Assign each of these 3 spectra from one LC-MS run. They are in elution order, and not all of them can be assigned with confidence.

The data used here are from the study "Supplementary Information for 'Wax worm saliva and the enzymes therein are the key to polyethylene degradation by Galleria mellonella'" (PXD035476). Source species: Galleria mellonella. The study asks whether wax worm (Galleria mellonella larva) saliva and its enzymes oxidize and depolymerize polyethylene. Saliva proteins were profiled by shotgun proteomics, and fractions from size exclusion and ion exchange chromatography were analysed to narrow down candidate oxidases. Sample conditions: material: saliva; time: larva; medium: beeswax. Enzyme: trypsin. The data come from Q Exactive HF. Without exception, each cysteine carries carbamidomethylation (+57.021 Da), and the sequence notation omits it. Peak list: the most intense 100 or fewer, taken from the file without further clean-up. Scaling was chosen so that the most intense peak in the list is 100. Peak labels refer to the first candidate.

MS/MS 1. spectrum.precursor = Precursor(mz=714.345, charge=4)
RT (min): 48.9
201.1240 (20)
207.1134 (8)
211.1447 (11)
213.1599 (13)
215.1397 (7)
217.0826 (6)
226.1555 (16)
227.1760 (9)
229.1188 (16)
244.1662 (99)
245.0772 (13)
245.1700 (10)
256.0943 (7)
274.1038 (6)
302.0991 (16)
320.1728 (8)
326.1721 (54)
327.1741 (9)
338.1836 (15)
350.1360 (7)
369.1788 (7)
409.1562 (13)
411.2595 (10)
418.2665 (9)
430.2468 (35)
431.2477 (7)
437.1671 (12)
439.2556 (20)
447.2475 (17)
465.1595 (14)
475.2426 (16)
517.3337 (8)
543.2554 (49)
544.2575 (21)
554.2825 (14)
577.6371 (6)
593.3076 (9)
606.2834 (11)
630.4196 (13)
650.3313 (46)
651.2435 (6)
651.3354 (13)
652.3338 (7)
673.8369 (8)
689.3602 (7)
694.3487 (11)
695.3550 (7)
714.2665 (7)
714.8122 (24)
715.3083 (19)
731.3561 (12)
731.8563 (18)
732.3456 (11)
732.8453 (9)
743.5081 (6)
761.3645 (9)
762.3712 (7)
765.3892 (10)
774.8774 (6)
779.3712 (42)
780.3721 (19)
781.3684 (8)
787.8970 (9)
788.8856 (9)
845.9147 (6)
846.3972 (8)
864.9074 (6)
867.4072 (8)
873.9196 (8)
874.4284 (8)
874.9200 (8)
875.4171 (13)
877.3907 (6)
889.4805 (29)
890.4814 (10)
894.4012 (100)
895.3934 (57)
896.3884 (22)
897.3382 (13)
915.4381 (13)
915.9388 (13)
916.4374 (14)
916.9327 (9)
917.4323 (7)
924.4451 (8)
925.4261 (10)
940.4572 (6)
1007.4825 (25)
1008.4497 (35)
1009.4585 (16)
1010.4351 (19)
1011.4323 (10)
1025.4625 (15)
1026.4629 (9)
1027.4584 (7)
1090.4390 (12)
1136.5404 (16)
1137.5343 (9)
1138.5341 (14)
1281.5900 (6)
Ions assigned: none made
Top hit: none found

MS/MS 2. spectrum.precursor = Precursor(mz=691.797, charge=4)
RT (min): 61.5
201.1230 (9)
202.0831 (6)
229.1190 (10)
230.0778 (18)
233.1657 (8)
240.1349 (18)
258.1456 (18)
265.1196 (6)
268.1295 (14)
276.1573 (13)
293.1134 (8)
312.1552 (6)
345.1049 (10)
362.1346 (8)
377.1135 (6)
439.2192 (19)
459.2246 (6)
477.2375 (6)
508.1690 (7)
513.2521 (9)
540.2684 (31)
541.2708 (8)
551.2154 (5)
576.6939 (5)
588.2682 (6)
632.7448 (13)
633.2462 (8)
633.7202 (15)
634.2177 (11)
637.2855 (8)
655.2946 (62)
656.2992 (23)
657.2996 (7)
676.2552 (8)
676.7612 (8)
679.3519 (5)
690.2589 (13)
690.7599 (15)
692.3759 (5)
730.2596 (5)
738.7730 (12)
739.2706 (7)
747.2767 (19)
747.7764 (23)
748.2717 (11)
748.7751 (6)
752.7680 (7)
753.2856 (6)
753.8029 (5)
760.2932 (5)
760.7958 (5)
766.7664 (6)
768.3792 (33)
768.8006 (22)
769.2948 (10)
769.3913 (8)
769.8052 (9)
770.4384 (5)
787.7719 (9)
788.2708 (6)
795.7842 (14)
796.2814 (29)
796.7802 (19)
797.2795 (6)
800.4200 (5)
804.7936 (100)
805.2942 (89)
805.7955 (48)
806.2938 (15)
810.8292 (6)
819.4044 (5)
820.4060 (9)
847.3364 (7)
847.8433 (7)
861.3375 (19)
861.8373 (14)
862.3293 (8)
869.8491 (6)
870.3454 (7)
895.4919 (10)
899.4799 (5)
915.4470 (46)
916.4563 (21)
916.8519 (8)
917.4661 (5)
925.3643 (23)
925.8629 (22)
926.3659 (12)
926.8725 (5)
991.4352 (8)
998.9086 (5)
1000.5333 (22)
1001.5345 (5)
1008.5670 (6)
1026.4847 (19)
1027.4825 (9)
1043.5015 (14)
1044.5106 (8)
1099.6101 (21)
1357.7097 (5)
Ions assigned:
  276.1573 y2+ +EK
  439.2192 y3+ +Y
  540.2684 y4+ +T
  655.2946 y5+ +D
  768.3792 y6+ +I
  915.4470 y7+ +F
  1043.5015 y8+ +Q
  230.0778 b2+ +ND
  345.1049 b3+ +D
  508.1690 b4+ +Y
  258.1456 y2-H2O+
  637.2855 y5-H2O+
  1026.4847 y8-NH3+
  513.2521 y8-H2O++
  925.3643 b8-NH3+
  202.0831 a2+
  477.2375 int FIDT
  541.2708 y4+ iso1
  656.2992 y5+ iso1
  657.2996 y5+ iso2
  916.4563 y7+ iso1
  917.4661 y7+ iso2
  926.3659 b8-NH3+ iso1
  1027.4825 y8-NH3+ iso1
  1044.5106 y8+ iso1
Top hit: NDDYYLASGDNINDIQFIDTYEK with a calcium ion in place of two protons (+37.947 Da); the site is not settled
Match confidence: 0.90

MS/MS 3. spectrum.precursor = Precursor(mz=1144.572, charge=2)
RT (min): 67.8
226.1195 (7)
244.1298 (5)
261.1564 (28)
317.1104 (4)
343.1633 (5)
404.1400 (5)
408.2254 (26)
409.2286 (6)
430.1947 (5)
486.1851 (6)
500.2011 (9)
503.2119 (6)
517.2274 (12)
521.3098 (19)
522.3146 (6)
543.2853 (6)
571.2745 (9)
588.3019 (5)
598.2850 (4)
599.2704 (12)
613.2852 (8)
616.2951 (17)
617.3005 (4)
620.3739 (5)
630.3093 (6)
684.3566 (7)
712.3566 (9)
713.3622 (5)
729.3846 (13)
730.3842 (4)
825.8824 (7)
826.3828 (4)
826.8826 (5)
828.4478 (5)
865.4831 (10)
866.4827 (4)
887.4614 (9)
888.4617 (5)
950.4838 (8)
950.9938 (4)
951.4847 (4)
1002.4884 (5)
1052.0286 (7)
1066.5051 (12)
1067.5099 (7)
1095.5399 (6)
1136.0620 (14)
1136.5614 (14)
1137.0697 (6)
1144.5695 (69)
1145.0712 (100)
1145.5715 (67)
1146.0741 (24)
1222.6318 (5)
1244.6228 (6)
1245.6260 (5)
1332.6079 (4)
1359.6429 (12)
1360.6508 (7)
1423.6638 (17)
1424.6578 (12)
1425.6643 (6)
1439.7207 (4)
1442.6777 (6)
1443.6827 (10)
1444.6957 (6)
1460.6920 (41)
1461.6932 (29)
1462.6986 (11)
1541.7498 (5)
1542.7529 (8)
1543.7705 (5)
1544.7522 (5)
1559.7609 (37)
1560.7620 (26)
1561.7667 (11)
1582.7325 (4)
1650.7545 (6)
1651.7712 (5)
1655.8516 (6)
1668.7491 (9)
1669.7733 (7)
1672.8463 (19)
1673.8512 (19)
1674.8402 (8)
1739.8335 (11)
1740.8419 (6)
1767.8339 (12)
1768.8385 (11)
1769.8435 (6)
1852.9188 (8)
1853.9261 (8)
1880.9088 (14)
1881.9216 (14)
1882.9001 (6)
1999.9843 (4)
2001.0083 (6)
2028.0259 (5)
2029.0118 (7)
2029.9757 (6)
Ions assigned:
  261.1564 y2+ +NK
  408.2254 y3+ +F
  521.3098 y4+ +L
  620.3739 y5+ +V
  865.4831 y8+ +SAS
  1222.6318 y11+ +EID
  1359.6429 y12+ +D(+21.98)
  1460.6920 y13+ +T
  1559.7609 y14+ +V
  1672.8463 y15+ +L
  950.4838 y17++ +NL
  503.2119 b5+
  616.2951 b6+ +L
  729.3846 b7+ +L
  828.4478 b8+ +V
  1066.5051 b10+ +TD(+21.98)
  1423.6638 b13+ +EID
  1668.7491 b16+ +SAS
  1767.8339 b17+ +V
  1880.9088 b18+ +L
  244.1298 y2-NH3+
  1442.6777 y13-H2O+
  1443.6827 y13-NH3+
  1541.7498 y14-H2O+
  486.1851 b5-NH3+
  598.2850 b6-H2O+
  599.2704 b6-NH3+
  712.3566 b7-NH3+
  1650.7545 b16-H2O+
  588.3019 a6+
  1739.8335 a17+
  1852.9188 a18+
  1136.0620 parent-NH3++
  1144.5695 parent++
  317.1104 int SDN
  343.1633 int DNL
  404.1400 int SSDN
  430.1947 int SDNL
  409.2286 y3+ iso1
  522.3146 y4+ iso1
  617.3005 b6+ iso1
  713.3622 b7-NH3+ iso1
  730.3842 b7+ iso1
  866.4827 y8+ iso1
  950.9938 y17++ iso1
  1067.5099 b10+ iso1
  1136.5614 parent-NH3++ iso1
  1137.0697 parent-NH3++ iso2
  1145.0712 parent++ iso1
  1145.5715 parent++ iso2
  1146.0741 parent++ iso3
  1360.6508 y12+ iso1
  1424.6578 b13+ iso1
  1425.6643 b13+ iso2
  1444.6957 y13-NH3+ iso1
  1461.6932 y13+ iso1
  1462.6986 y13+ iso2
  1542.7529 y14-H2O+ iso1
  1560.7620 y14+ iso1
  1561.7667 y14+ iso2
  1651.7712 b16-H2O+ iso1
  1673.8512 y15+ iso1
  1674.8402 y15+ iso2
  1740.8419 a17+ iso1
  1768.8385 b17+ iso1
  1769.8435 b17+ iso2
  1853.9261 a18+ iso1
  1881.9216 b18+ iso1
Top hit: VSSDNLLVTDEIDSASVLFNK + a sodium ion in place of a proton (+21.982 Da) (site open)
Match confidence: 0.90